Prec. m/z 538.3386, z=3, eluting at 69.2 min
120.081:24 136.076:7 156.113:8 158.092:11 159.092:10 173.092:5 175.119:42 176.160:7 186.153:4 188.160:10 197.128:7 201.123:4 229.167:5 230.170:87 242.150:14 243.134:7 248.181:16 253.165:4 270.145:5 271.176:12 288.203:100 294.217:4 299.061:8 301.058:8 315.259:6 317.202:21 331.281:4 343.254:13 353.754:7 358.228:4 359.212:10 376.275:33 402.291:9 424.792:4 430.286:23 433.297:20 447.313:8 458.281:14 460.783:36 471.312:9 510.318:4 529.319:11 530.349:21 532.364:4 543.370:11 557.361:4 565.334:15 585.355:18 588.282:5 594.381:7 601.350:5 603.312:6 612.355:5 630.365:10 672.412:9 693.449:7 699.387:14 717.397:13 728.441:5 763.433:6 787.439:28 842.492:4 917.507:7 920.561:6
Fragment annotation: y1 +K[TMT6plex] at 376.275 | y2 +A at 447.313 | y3 +F at 594.381 | y4 +V at 693.449 | b1++ +[TMT6plex]-K[TMT6plex] at 294.217 | b4 +FAD at 920.561 | b4++ at 460.783 | b5++ +V at 510.318 | y2-NH3 at 430.286 | imm(F) at 120.081 | whole tag at 230.170
Proposed sequence: [TMT6plex]-K[TMT6plex]FADVFAK[TMT6plex] (98%)
Mods: a TMT 6/10/11-plex tag on the N-terminus, a TMT 6/10/11-plex tag on K1 and a TMT 6/10/11-plex tag on K8 | Chemical formula: C69[13C]12H128N13[15N]3O17 | Mass error: -1.1 ppm | Protein match: Alpha-methylacyl-CoA racemase (Amacr, O09174) | Protein's organism: Mus musculus | Stretches of unproven order: F2-D4

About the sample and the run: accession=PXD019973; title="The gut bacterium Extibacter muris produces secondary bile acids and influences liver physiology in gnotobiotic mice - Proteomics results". The material is from Mus musculus. Sample details: material: liver. Digest: trypsin. MS used: Q Exactive HF.